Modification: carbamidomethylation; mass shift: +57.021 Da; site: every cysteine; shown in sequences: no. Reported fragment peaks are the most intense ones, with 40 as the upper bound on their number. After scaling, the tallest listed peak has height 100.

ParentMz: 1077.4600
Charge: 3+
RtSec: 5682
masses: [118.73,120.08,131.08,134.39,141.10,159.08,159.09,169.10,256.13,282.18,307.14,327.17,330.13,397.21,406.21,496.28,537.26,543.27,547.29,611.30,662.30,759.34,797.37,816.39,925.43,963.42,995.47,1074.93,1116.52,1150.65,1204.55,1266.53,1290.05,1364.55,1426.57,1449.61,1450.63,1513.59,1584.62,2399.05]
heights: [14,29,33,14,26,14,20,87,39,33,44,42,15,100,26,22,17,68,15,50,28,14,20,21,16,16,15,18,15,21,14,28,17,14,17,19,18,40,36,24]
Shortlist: {"SAPALDVDWQSNNTFASCSTDM[Oxidation]CIHVCK": 0.90}
Chemical formula: C133H204N38O48S4
Theoretical neutral mass: 3229.3573 Da
Precursor mass error: +0.3 ppm
Matched intensity: 72%
Bonds covered: 12 of 27
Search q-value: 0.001
Protein's organism: Mus musculus
Precursor neutral mass: 3229.358 Da
Specificity: one end was not made by the enzyme
Peak labels:
mz,ion
120.08,imm. F
131.08,a2
141.10,int AP-CO
159.08,b2
159.09,imm. W
169.10,int AP
256.13,b3
282.18,int PAL
307.14,y2
327.17,b4
397.21,int PALD
406.21,y3
496.28,int PALDV
537.26,b6-H2O
543.27,y4
611.30,int PALDVD
816.39,y6
963.42,y7
1266.53,y10
1426.57,y11
1513.59,y12
1584.62,y13

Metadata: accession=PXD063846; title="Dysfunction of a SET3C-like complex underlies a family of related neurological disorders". In terms of species, the sample is from Mus musculus. Enzymatic digestion was performed using trypsin. Which fragmentation method? HCD.